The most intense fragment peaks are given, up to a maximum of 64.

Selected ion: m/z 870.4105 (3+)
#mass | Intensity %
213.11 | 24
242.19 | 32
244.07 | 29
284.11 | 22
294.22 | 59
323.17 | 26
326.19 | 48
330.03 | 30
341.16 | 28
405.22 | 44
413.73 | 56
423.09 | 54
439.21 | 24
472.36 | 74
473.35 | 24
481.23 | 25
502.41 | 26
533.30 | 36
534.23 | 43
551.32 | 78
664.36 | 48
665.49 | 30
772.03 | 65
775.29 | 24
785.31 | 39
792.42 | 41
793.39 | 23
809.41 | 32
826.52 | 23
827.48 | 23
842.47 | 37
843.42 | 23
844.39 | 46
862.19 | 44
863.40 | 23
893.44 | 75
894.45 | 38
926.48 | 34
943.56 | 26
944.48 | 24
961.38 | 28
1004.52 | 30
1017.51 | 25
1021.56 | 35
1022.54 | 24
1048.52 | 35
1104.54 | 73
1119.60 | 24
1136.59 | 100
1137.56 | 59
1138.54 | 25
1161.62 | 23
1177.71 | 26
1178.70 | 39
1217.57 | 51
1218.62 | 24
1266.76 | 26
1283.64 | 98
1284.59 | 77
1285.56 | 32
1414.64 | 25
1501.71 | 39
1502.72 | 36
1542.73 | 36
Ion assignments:
| m/z | ion |
|---|---|
| 294.22 | y2 |
| 423.09 | y3 |
| 551.32 | y4 |
| 664.36 | y5 |
| 792.42 | y6 |
| 893.44 | y7 |
| 1021.56 | y8 |
| 1136.59 | y9 |
| 1283.64 | y10 |
| 1414.64 | y11 |
| 1501.71 | y12 |
| 244.07 | b4++ |
| 775.29 | b8 |
| 481.23 | b10++ |
| 1004.52 | y8-NH3 |
| 1119.60 | y9-NH3 |
| 341.16 | b3-NH3 |
| 844.39 | b9-H2O |
| 961.38 | b10 or y16++ |
| 793.39 | y6 isotope |
| 894.45 | y7 isotope |
| 1022.54 | y8 isotope |
| 1137.56 | y9 isotope |
| 1284.59 | y10 isotope |
| 1502.72 | y12 isotope |
Candidate peptides:
1. R[+0.9840]TVEGGSSSVFSMFDQTQIQEFK (fair)

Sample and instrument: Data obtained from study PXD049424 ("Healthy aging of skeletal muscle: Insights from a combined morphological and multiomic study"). Organism of origin: Homo sapiens. Sample details: material: skeletal muscle biopsy; clinical group: healthy (no neuromuscular disorder); extract: whole tissue protein lysate, tryptic digest. The protein sample was treated with trypsin for digestion. Fragmentation: HCD; instrument: Orbitrap Fusion Lumos. Low-resolution MS/MS; allow 0.5 m/z on fragment masses.